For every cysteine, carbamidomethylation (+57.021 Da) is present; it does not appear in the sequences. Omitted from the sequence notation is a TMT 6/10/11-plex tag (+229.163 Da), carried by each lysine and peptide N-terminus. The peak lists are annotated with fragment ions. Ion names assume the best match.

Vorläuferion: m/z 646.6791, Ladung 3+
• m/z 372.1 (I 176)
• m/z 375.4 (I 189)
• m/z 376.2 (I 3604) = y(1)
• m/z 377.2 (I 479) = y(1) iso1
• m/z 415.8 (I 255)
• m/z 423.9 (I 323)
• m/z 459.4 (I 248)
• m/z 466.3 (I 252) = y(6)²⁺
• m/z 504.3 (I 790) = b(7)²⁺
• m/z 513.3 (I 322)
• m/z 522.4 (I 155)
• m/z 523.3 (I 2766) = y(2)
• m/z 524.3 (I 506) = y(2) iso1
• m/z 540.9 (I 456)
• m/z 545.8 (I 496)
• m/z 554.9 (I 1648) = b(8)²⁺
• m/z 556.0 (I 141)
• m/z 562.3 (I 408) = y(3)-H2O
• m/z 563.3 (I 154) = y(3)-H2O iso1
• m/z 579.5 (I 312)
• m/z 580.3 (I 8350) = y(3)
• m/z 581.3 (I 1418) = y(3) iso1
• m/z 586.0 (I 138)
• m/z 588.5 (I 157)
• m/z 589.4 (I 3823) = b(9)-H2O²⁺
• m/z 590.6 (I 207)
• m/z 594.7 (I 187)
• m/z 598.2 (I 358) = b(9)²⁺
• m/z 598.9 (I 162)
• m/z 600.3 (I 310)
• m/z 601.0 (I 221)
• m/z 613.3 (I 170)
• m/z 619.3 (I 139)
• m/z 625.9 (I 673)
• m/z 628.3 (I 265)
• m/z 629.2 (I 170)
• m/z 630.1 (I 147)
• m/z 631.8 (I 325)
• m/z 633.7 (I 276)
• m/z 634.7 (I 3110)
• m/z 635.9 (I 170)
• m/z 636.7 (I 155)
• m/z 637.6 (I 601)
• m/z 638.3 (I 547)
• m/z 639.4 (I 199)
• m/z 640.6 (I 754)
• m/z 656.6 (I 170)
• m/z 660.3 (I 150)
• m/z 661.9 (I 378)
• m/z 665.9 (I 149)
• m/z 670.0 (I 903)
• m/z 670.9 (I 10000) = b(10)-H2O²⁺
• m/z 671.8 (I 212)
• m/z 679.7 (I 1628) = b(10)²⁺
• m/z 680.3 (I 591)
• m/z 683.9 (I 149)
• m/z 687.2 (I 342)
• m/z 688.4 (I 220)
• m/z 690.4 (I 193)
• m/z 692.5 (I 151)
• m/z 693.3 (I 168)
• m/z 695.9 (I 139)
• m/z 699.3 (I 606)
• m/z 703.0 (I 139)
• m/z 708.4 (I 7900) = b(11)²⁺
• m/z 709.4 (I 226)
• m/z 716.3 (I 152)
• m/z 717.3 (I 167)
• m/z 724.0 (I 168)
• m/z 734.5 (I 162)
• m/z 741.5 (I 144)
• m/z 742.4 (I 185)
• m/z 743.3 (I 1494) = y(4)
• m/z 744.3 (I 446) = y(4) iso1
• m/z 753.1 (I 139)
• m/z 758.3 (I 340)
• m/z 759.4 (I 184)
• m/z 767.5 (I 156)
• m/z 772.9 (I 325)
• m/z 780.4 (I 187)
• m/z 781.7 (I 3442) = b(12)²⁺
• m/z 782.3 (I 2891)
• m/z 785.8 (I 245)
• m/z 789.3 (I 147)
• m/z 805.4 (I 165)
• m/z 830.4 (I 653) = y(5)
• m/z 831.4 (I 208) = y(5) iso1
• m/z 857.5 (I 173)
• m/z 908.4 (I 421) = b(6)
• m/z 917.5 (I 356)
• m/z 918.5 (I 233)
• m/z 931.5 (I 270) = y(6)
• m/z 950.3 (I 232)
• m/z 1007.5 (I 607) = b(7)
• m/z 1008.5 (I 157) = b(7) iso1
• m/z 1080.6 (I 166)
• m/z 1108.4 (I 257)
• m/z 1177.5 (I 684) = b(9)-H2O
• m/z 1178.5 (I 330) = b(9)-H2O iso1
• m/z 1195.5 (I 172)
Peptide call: DLSFSEVTSYGFK
Confidence in the match: 0.99
Modified residues: only the fixed ones | Chemical formula: C84[13C]8H138N16[15N]2O27 | Calculated mass: 1937.0188 Da | Share of listed intensity explained: 68% | Cleavages seen: 7 of 12 | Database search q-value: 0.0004 | Species: Homo sapiens | Precursor neutral mass: 1937.015 Da | Order taken from the database: D1-E6

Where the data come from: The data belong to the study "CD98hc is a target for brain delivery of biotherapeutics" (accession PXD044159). The sample under study is from Homo sapiens. Protease: trypsin. Recorded with CID fragmentation (instrument: Orbitrap Fusion). Fragments were measured at unit resolution, so match them within 0.5 m/z.